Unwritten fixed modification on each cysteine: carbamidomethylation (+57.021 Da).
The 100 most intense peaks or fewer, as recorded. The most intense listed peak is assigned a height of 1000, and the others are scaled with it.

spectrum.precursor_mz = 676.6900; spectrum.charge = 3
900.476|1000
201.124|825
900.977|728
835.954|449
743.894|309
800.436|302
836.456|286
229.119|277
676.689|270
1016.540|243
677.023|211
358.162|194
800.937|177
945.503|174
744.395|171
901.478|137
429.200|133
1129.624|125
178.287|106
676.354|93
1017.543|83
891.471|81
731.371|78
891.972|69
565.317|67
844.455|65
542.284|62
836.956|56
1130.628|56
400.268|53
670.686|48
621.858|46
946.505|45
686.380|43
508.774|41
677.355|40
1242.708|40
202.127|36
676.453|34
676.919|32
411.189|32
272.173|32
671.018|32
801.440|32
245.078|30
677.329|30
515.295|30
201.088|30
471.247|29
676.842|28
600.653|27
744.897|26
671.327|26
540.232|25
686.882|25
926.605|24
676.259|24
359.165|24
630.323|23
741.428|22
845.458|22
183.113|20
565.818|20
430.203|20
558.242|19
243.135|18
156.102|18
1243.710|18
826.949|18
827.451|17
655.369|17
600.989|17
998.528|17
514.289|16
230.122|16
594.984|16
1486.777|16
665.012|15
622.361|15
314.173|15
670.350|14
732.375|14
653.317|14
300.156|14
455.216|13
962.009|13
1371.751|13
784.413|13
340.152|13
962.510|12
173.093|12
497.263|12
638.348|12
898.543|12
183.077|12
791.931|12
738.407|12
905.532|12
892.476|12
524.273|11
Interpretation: DIEALDELLATLTDDKPR
Confidence: 99%
Precursor error: +2.9 ppm | Bond coverage: 16 of 17 | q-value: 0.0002 | Source protein: 7-carboxy-7-deazaguanine synthase (queE, P64555) | Location: 167-184 | Measured neutral mass: 2027.048 Da | Stretches of unproven order: P17-R18
Fragment matches: y2 at 272.173; y3 at 400.268; y4 at 515.295; y5 at 630.323; y6 at 731.371; y7 at 844.455; y8 at 945.503; y9 at 1016.540; y9++ at 508.774; y10 at 1129.624; y10++ at 565.317; y11 at 1242.708; y11++ at 621.858; y12 at 1371.751; y12++ at 686.380; y13 at 1486.777; y13++ at 743.894; y14++ at 800.436; y15++ at 835.954; y16++ at 900.476; y16+++ at 600.653; y17+++ at 638.348; b2 at 229.119; b3 at 358.162; b4 at 429.200; b5 at 542.284; y9-H2O at 998.528; y15-H2O++ at 826.949; y16-H2O++ at 891.471; b3-H2O at 340.152; b4-H2O at 411.189; b5-H2O at 524.273; a2 at 201.124; a5 at 514.289; prec-H2O+++ at 670.686; prec+++ at 676.689; int. AT at 173.093; int. EA-H2O at 183.077; int. EA at 201.088; int. IE at 243.135; int. DE at 245.078; int. ALD at 300.156; int. IEA at 314.173; int. LDEL at 471.247; a2 13C at 202.127; b2 13C at 230.122; b3 13C at 359.165; b4 13C at 430.203; y10++ 13C at 565.818; y16+++ 13C at 600.989; y11++ 13C at 622.361; prec-H2O+++ 13C at 671.018; prec+++ 13C at 677.023; prec+++ 13C2 at 677.355; y12++ 13C at 686.882; y6 13C at 732.375; y13++ 13C at 744.395; y13++ 13C2 at 744.897; y14++ 13C at 800.937; y14++ 13C2 at 801.440; y15-H2O++ 13C at 827.451; y15++ 13C at 836.456; y15++ 13C2 at 836.956; y7 13C at 845.458; y16-H2O++ 13C at 891.972; y16-H2O++ 13C2 at 892.476; y16++ 13C at 900.977; y16++ 13C2 at 901.478; y8 13C at 946.505; y9 13C at 1017.543; y10 13C at 1130.628; y11 13C at 1243.710

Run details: Sample from Escherichia coli. Sample details: fraction: peptide SEC fraction 8. The digest was prepared with trypsin. The spectra come from Orbitrap Fusion Lumos, and fragmentation was by HCD.